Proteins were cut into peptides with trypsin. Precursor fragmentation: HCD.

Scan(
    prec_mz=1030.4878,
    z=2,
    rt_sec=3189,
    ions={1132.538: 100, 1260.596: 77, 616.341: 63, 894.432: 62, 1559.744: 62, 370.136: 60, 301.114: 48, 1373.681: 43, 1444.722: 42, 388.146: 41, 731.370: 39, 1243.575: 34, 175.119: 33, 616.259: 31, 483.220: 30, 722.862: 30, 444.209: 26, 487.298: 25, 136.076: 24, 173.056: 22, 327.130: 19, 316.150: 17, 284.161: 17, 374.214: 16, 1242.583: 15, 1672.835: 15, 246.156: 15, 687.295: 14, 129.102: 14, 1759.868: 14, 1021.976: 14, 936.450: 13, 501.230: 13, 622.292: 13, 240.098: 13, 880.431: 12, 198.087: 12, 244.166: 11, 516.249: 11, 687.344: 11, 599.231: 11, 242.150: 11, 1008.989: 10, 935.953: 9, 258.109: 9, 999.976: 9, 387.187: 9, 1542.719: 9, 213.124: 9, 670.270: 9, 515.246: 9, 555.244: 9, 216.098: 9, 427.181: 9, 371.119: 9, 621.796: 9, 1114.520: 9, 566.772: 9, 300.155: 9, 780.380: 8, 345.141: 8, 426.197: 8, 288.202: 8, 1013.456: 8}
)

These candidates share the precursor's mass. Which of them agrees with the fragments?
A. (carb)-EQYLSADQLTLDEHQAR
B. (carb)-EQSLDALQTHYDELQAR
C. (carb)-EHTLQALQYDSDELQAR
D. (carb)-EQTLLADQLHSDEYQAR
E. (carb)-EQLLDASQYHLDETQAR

Answer: B

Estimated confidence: 0.99
Labelled peaks: 136.08 is imm. Y, 173.06 is b1, 175.12 is y1, 198.09 is QS-H2O internal, 216.10 is QS internal, 242.15 is LQ internal, 246.16 is y2, 300.16 is LDA internal, 301.11 is b2, 316.15 is SLD internal, 370.14 is b3-H2O, 371.12 is b3-NH3, 374.21 is y3, 387.19 is SLDA internal, 388.15 is b3, 444.21 is QSLD internal, 483.22 is b4-H2O, 487.30 is y4, 501.23 is b4, 516.25 is y8++, 566.77 is y9++, 599.23 is b5-NH3, 616.26 is b5, 616.34 is y5, 621.80 is y10-H2O++, 622.29 is y10-NH3++, 670.27 is b6-NH3, 687.30 is b6, 687.34 is y11++, 722.86 is y12++, 731.37 is y6, 780.38 is y13++, 880.43 is y15++, 894.43 is y7, 935.95 is y16-NH3++, 936.45 is y16-NH3++ isotope, 1021.98 is precursor-NH3++, 1114.52 is y9-H2O, 1132.54 is y9, 1242.58 is y10-H2O, 1243.58 is y10-NH3, 1260.60 is y10, 1373.68 is y11, 1444.72 is y12, 1542.72 is y13-NH3, 1559.74 is y13, 1672.84 is y14, 1759.87 is y15